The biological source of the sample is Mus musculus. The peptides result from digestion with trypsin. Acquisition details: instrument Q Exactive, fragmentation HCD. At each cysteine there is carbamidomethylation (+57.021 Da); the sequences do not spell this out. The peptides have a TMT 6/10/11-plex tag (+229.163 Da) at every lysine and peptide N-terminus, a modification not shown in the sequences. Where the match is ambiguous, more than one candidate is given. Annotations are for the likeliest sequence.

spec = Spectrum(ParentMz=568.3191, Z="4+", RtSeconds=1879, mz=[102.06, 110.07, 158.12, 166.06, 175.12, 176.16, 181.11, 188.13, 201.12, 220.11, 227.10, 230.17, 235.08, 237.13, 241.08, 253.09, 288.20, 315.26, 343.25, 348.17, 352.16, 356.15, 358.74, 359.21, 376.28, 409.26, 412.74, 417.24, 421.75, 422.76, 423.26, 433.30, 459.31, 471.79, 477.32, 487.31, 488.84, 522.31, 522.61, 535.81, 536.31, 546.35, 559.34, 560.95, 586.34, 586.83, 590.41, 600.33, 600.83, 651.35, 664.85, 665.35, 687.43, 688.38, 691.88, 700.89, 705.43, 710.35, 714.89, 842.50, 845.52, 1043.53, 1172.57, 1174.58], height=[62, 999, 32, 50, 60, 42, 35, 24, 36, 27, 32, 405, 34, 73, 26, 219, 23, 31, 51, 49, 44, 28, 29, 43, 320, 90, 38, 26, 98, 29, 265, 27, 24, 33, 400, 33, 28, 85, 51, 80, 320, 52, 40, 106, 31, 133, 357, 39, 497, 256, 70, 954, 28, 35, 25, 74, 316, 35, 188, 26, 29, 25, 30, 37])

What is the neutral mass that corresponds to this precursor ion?
The calculation (m/z − 1.00728) × 4 returns 2269.247 Da.

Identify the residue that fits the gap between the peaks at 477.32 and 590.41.
The gap equals 113.09 and corresponds to leucine or isoleucine (L/I), which has a residue mass of 113.08.

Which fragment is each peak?
376.28 y(1) +K
477.32 y(2) +T
590.41 y(3) +L
705.43 y(4) +D
842.50 y(5) +H
421.75 y(5)^2
535.81 y(7)^2 +EV
600.33 y(8)^2 +E
664.85 y(9)^2 +E
359.21 b(1) +E
358.74 b(2)^2 +K
845.52 b(3) +E
423.26 b(3)^2
471.79 b(4)^2 +P
536.31 b(5)^2 +E
600.83 b(6)^2 +E
665.35 b(7)^2 +E
714.89 b(8)^2 +V
522.61 b(9)^3 +H
560.95 b(10)^3 +D
459.31 y(2)-H2O
687.43 y(4)-H2O
412.74 y(5)-H2O^2
227.10 EP internal
237.13 VH internal
253.09 HD internal
352.16 VHD internal
356.15 EPE internal
487.31 KE internal
102.06 imm(E)
110.07 imm(H)
230.17 tag ion

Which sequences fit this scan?
EKEPEEEVHDLTK
Chance of being right: 0.99
Runners-up: none